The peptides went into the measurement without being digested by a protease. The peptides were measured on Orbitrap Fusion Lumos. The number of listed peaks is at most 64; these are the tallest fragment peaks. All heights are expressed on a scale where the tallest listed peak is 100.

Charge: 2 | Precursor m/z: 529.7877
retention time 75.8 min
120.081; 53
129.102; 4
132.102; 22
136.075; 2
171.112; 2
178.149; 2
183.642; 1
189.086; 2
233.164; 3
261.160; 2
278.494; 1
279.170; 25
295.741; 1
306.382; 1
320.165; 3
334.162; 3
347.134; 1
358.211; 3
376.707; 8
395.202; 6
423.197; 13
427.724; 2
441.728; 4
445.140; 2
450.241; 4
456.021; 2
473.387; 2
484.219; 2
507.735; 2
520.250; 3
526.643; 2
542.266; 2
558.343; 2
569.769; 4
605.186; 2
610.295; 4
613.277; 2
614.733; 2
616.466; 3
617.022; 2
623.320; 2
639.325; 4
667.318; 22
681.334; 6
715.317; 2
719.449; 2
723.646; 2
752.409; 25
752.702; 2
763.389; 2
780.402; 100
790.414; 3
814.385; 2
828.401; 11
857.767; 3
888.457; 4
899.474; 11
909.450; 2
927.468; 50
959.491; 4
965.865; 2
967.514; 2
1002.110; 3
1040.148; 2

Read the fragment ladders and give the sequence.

Precursor at m/z 529.7877 and 2+, hence neutral mass 1057.561 Da.

For the y series, read from the C-terminus and start from water plus a proton (19.018):
y1 132.102: +113.084 = L/I
y2 279.170: +147.068 = F
y(n) 888.457: +609.287 = residues not identified by this step
y(n) 959.491: +71.034 = A
From the last y ion to the intact peptide (MH+): 99.08 = V

b ions read from the N-terminal end; the starting point is a proton (1.007):
b2 171.112: +170.105 = perhaps A + V, or G + L/I (order unknown)
b4 423.197: +252.085 = perhaps D + H (order unknown)
b5 520.250: +97.053 = P
b6 667.318: +147.068 = F
b7 780.402: +113.084 = L/I
b8 927.468: +147.066 = F
MH+ minus water minus the last b ion: 113.09 = L/I

Together the steps give VA(252.085 Da)PFLFL, with each open stretch written as its mass. Read L as L or I.

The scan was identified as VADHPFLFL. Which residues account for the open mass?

DH accounts for the 252.085 gap (calc. 252.086).
Its calculated mass is 1057.560 Da, and the precursor gives 1057.561.

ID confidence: 0.99
Annotated peaks:
mz,ion
120.081,immonium F
132.102,y(1)
171.112,b(2)
261.160,y(2)-H2O
279.170,y(2)
334.162,b(6)++
358.211,internal-PFL
395.202,a(4)
423.197,b(4)
520.250,b(5)
639.325,a(6)
667.318,b(6)
752.409,a(7)
780.402,b(7)
888.457,y(7)
899.474,a(8)
909.450,b(8)-H2O
927.468,b(8)
959.491,y(8)